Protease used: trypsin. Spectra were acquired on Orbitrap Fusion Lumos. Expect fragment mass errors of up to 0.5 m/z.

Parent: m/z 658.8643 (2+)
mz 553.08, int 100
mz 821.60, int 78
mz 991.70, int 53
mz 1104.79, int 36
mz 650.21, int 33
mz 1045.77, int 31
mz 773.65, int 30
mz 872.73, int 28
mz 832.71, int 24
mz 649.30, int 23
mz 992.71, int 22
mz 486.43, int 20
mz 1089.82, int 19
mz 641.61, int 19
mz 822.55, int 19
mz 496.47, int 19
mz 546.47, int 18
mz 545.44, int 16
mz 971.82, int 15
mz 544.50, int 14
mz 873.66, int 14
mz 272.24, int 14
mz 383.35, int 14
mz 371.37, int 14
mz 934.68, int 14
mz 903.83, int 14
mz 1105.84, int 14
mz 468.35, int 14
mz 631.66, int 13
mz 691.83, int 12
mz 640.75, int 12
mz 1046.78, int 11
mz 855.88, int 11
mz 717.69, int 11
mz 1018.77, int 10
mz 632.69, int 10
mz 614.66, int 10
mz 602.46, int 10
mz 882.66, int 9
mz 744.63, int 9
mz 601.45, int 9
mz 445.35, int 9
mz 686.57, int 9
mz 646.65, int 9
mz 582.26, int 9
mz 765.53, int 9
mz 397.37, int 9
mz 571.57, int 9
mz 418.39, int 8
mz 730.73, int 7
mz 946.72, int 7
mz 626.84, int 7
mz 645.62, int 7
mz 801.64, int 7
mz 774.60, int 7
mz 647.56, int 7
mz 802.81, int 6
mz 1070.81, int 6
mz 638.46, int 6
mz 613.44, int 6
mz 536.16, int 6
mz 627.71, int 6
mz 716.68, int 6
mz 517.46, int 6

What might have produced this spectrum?
IVIGLYGDDVPR (0.99)

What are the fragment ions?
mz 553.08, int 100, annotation y10++
mz 821.60, int 78, annotation y7
mz 991.70, int 53, annotation y9
mz 1104.79, int 36, annotation y10
mz 650.21, int 33, annotation parent-H2O++
mz 1045.77, int 31, annotation b10
mz 773.65, int 30, annotation ?
mz 872.73, int 28, annotation ?
mz 832.71, int 24, annotation ?
mz 649.30, int 23, annotation ?
mz 992.71, int 22, annotation y9 13C
mz 486.43, int 20, annotation y4
mz 1089.82, int 19, annotation ?
mz 641.61, int 19, annotation b6-H2O
mz 822.55, int 19, annotation y7 13C
mz 496.47, int 19, annotation b5 or y9++
mz 546.47, int 18, annotation ?
mz 545.44, int 16, annotation ?
mz 971.82, int 15, annotation ?
mz 544.50, int 14, annotation ?
mz 873.66, int 14, annotation ?
mz 272.24, int 14, annotation y2
mz 383.35, int 14, annotation b4
mz 371.37, int 14, annotation y3
mz 934.68, int 14, annotation y8
mz 903.83, int 14, annotation ?
mz 1105.84, int 14, annotation y10 13C
mz 468.35, int 14, annotation ?
mz 631.66, int 13, annotation ?
mz 691.83, int 12, annotation ?
mz 640.75, int 12, annotation ?
mz 1046.78, int 11, annotation b10 13C
mz 855.88, int 11, annotation ?
mz 717.69, int 11, annotation ?
mz 1018.77, int 10, annotation ?
mz 632.69, int 10, annotation ?
mz 614.66, int 10, annotation ?
mz 602.46, int 10, annotation y11++
mz 882.66, int 9, annotation ?
mz 744.63, int 9, annotation ?
mz 601.45, int 9, annotation y5
mz 445.35, int 9, annotation ?
mz 686.57, int 9, annotation ?
mz 646.65, int 9, annotation ?
mz 582.26, int 9, annotation ?
mz 765.53, int 9, annotation ?
mz 397.37, int 9, annotation ?
mz 571.57, int 9, annotation ?
mz 418.39, int 8, annotation ?
mz 730.73, int 7, annotation ?
mz 946.72, int 7, annotation b9
mz 626.84, int 7, annotation ?
mz 645.62, int 7, annotation ?
mz 801.64, int 7, annotation ?
mz 774.60, int 7, annotation ?
mz 647.56, int 7, annotation ?
mz 802.81, int 6, annotation ?
mz 1070.81, int 6, annotation ?
mz 638.46, int 6, annotation ?
mz 613.44, int 6, annotation ?
mz 536.16, int 6, annotation ?
mz 627.71, int 6, annotation ?
mz 716.68, int 6, annotation b7
mz 517.46, int 6, annotation ?